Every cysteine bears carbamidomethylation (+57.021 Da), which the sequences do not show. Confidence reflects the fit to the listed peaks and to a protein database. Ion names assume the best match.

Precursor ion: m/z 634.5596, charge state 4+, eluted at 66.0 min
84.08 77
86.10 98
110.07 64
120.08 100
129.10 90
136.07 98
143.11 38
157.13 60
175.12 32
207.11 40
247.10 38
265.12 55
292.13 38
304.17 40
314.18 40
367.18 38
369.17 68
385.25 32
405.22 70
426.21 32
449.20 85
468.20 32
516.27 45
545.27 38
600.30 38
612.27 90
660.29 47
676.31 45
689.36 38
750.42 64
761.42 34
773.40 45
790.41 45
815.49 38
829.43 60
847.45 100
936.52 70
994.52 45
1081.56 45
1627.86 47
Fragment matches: y1 +R = 175.12; y2 +E = 304.17; y3 +T = 405.22; y6^2+ +NTL = 367.18; y7 +G = 790.41; y8 +G = 847.45; y9 +F = 994.52; y10 +S = 1081.56; y7-NH3 = 773.40; y8-H2O = 829.43; imm(L/I) = 86.10
Potential peptides:
1) GIPVGDSGFIYNSFSFGGNTLTER: highly likely
Mods: none; Elemental formula: C114H167N29O37; Cleavages seen: 8 of 23; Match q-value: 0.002; Observed mass: 2534.209 Da; Residues the ladder does not order: G1-F14, N19-L21

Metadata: Sample details: organism: Helicobacter pylori. Digestion was done with trypsin.